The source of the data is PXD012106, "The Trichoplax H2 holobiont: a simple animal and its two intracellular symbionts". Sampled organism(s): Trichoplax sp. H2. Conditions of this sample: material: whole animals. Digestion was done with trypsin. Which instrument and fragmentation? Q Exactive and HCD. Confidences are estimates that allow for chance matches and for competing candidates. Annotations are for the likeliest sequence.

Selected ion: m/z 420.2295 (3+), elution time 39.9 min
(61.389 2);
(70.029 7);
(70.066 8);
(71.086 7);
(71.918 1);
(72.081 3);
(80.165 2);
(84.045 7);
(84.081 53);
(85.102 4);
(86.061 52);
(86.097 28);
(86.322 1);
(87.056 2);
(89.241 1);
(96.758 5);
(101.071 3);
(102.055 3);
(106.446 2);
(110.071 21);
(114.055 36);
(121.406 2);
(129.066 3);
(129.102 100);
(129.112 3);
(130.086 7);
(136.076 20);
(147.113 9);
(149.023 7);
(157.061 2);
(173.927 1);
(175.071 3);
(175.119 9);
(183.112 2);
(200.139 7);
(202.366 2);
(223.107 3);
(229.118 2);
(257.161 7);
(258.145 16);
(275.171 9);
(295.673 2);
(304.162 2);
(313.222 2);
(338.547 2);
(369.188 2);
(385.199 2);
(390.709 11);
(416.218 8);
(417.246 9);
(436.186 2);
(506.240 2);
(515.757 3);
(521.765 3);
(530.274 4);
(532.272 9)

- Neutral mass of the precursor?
  By the relation M = (m/z − 1.00728) × 3, M is 1257.667 Da.

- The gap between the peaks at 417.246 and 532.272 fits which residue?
  Observed 115.026, residue mass 115.027, matched to aspartate (D).

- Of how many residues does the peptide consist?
  Number of residues: 11.

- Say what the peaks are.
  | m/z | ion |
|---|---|
| 84.045 | imm. E-18 |
| 84.081 | imm. K-17 |
| 86.097 | imm. L/I |
| 87.056 | imm. N |
| 102.055 | imm. E |
| 129.112 | imm. R |
| 175.119 | y1 |
| 183.112 | b2-17 |
| 200.139 | b2 |
| 304.162 | y2 |
| 313.222 | b3 |
| 416.218 | y7^2+ |
| 417.246 | y3 |
| 521.765 | y9-17^2+ |
| 530.274 | y9^2+ |
| 532.272 | y4 |

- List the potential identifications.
  AKLDGNKDLER
Reliability: 99%

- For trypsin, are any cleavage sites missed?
  After K2 and K7; 2 in total.

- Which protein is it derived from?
  Isocitrate dehydrogenase [NADP] (TRIADDRAFT_23270, B3RRC0, Trichoplax adhaerens), residues 348 to 358.